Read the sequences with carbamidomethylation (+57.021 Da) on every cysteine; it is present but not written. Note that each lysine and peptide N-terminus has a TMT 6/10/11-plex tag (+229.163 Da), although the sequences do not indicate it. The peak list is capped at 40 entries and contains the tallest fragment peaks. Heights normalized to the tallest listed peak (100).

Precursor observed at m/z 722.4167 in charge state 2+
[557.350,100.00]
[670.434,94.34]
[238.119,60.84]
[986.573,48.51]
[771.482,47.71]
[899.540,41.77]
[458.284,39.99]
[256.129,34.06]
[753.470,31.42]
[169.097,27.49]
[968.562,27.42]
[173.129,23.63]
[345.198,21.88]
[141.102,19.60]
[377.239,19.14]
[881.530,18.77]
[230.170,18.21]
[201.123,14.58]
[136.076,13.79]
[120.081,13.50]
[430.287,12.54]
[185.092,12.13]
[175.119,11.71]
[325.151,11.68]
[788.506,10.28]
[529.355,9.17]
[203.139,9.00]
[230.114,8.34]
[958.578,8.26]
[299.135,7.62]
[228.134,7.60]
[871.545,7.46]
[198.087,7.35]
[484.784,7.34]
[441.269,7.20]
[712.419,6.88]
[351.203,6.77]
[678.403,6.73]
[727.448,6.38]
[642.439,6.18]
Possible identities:
- DIVLTQSPASLA - almost certain
Elemental formula: C61[13C]4H111N14[15N]O21 | Monoisotopic mass: 1442.8183 Da | Error: +0.3 ppm | Matched intensity: 84% | Backbone bonds with an ion: 8 of 11 | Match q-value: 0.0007 | Peptide ends: one end was not made by the enzyme | Order taken from the database: P8-S10, L11-A12
Explained peaks: 203.139 y2 | 345.198 b1 | 458.284 b2 | 557.350 b3 | 670.434 b4 | 771.482 b5 | 899.540 b6 | 986.573 b7 | 753.470 b5-18 | 881.530 b6-18 | 968.562 b7-18 | 430.287 a2 | 529.355 a3 | 642.439 a4 | 871.545 a6 | 958.578 a7 | 141.102 internal PA-28 | 169.097 internal PA | 173.129 internal SL-28 | 185.092 internal SP | 201.123 internal SL | 230.114 internal TQ | 238.119 internal SPA-18 | 256.129 internal SPA | 230.170 whole tag

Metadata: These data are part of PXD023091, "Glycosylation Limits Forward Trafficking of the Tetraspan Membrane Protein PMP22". In terms of species, the sample is from Homo sapiens. Experimental condition: strain: HEK293; material: cell lysate; treatment: anti-myc co-immunoprecipitation (PMP22 bait); extract: anti-myc immunoprecipitate; method: TMT 6-plex, MudPIT LC-MS/MS. Protease: trypsin. Fragmentation | HCD.